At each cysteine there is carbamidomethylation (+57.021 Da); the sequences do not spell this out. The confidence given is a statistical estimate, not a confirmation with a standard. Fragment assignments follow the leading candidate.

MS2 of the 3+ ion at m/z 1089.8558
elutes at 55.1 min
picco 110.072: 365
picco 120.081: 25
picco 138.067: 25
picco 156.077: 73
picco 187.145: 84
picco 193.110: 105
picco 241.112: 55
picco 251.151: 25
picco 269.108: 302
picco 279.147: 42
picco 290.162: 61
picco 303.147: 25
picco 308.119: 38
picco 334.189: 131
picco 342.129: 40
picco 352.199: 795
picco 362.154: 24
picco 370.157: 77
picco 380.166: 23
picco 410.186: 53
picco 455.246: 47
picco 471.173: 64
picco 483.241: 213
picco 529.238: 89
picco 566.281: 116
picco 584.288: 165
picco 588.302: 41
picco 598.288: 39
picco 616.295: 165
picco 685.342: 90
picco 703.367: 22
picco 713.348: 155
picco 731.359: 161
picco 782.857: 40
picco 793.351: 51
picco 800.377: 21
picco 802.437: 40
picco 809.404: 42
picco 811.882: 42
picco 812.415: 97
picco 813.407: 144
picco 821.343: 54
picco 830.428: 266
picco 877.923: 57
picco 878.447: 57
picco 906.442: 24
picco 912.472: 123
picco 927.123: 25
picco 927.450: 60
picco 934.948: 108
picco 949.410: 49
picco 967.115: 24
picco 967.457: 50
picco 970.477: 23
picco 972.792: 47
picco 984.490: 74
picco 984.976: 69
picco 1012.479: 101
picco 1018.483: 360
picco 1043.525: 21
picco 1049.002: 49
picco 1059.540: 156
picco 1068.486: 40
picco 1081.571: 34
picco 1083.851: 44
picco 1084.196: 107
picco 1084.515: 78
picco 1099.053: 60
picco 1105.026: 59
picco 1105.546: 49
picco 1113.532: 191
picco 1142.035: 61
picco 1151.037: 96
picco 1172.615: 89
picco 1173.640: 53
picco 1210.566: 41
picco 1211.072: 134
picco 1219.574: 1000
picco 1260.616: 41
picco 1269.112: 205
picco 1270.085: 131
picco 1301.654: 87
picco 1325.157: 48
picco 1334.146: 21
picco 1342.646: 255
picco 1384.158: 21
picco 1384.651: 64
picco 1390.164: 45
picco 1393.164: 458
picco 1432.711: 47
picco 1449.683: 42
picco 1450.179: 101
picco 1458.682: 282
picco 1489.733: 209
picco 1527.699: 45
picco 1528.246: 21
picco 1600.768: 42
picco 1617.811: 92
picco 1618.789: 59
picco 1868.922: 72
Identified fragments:
156.08,y1 +H
303.15,y2 +F
529.24,y4 +PE
685.34,y5 +R
813.41,y6 +Q
912.47,y7 +V
1059.54,y8 +F
1172.62,y9 +L
1301.65,y10 +E
1432.71,y11 +M
1489.73,y12 +G
1617.81,y13 +Q
809.40,y13 2+
877.92,y14 2+ +H
906.44,y15 2+ +G
1868.92,y16 +G
934.95,y16 2+
984.49,y17 2+ +V
1049.00,y18 2+ +E
1113.53,y19 2+ +E
1219.57,y21 2+ +PD
1269.11,y22 2+ +V
1342.65,y23 2+ +F
1393.16,y24 2+ +T
1458.68,y25 2+ +M
972.79,y25 3+
1018.48,y26 3+ +H
352.20,b3 +TIH
483.24,b4 +M
584.29,b5 +T
731.36,b6 +F
830.43,b7 +V
1105.03,b20 2+
138.07,y1-H2O
1600.77,y13-NH3
1210.57,y21-H2O 2+
1211.07,y21-NH3 2+
1260.62,y22-NH3 2+
1334.15,y23-NH3 2+
1384.16,y24-H2O 2+
1384.65,y24-NH3 2+
1449.68,y25-H2O 2+
1450.18,y25-NH3 2+
334.19,b3-H2O
566.28,b5-H2O
713.35,b6-H2O
812.42,b7-H2O
455.25,b8-H2O 2+
187.15,a2
703.37,a6
802.44,a7
1083.85,p-H2O 3+
1084.20,p-NH3 3+
241.11,int HM-CO
251.15,int IH
269.11,int HM
342.13,int PDE
362.15,int MTF-H2O
370.16,int HMT
380.17,int MTF
471.17,int PDEE
110.07,imm H
120.08,imm F
Peptide matches:
1. TIHMTFVPDEEVGGHQGMELFVQRPEFH | 0.99
Modifications: none
Calculated monoisotopic mass: 3266.5277 Da
Explained intensity: 81%
Bonds covered: 24 of 27
From protein: Aminoacylase-1 (ACY1, Q03154)
Position in protein: 138-165
Organism: Homo sapiens
Precursor neutral mass: 3266.546 Da

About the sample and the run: The sample derives from Homo sapiens. Frag. method: HCD.